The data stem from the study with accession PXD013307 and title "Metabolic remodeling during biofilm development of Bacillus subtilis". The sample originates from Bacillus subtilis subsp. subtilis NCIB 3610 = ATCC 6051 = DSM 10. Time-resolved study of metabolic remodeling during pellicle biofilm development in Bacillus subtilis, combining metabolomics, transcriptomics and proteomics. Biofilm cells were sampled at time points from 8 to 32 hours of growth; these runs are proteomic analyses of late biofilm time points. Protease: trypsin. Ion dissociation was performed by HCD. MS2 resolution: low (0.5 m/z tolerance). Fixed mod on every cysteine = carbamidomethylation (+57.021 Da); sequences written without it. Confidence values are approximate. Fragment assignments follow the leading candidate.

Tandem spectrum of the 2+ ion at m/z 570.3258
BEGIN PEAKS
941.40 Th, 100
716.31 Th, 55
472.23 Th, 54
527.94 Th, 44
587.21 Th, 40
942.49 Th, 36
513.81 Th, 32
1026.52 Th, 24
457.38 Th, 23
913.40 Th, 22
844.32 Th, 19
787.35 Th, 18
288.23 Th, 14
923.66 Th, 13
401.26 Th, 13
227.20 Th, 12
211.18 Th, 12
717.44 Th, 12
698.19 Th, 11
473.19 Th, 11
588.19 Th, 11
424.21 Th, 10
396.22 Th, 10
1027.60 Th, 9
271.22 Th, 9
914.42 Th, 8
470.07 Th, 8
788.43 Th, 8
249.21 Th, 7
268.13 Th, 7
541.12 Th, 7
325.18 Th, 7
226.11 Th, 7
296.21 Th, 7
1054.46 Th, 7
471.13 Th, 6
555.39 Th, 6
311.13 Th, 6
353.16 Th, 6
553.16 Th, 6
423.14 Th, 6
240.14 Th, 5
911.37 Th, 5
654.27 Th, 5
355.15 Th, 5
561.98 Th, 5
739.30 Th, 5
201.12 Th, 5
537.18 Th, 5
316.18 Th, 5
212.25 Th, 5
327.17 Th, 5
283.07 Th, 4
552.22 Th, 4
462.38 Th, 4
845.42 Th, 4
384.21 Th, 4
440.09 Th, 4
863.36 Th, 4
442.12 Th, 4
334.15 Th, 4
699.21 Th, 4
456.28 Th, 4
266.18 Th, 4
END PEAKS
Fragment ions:
288.23  y2
401.26  y3
472.23  y4
587.21  y5
716.31  y6
787.35  y7
844.32  y8
913.40  y9
457.38  y9++
1026.52  y10
513.81  y10++
227.20  b2
296.21  b3
353.16  b4
424.21  b5
553.16  b6
739.30  b8
384.21  y3-NH3
268.13  a3
325.18  a4
396.22  a5
473.19  y4 M+1
588.19  y5 M+1
717.44  y6 M+1
788.43  y7 M+1
845.42  y8 M+1
914.42  y9 M+1
1027.60  y10 M+1
Best candidate: LLS(-18.01)GAEDALLR (prob. 0.90)
Monoisotopic mass: 1138.6346 Da | Bonds covered: 9 of 10 | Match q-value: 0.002 | Species: Bacillus subtilis | Order not shown by the fragments: L10-R11